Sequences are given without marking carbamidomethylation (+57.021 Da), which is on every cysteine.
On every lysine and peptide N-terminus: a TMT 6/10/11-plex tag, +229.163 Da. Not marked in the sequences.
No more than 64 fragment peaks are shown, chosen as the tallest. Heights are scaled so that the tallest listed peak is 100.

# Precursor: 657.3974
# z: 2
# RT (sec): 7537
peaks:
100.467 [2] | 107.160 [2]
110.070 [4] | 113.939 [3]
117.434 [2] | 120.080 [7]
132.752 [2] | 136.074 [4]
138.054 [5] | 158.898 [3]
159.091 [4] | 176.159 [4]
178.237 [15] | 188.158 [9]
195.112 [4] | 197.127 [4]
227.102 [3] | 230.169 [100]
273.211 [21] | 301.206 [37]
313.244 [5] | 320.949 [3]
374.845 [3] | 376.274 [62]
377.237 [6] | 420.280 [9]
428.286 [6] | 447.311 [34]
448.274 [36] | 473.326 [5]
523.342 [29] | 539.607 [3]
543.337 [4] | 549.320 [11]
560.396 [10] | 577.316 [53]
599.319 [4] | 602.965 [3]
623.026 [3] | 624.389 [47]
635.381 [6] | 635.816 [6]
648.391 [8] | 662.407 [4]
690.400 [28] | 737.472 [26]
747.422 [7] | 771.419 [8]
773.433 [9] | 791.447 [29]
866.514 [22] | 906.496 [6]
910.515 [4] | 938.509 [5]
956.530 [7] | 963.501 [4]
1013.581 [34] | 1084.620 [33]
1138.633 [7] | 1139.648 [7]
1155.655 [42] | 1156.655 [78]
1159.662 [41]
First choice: AFELTFK (confident)
Calculated mass: 1312.7797 Da
Precursor mass error: +0.4 ppm
Matched intensity: 58%
Backbone bonds with an ion: 6 of 6
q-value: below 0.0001
Protein: Dolichyl-diphosphooligosaccharide--protein glycosyltransferase 48 kDa subunit (DDOST, A0ABI7ZZP4)
Species: Felis catus
Neutral mass: 1312.780 Da
Fragment annotation:
230.169	whole tag
376.274	y1
577.316	b3
624.389	y3
301.206	b1
448.274	b2
1013.581	y6
791.447	b5
523.342	y2
690.400	b4
737.472	y4
866.514	y5
273.211	a1
549.320	a3
773.433	b5-H2O
420.280	a2
648.391	precursor-H2O²⁺
120.080	F immonium
938.509	b6
662.407	a4
910.515	a6

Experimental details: organism=Felis catus. Sample conditions: material: kidney cortex. Proteolytic enzyme: trypsin. Tandem mass spectra were obtained on Orbitrap Fusion Lumos.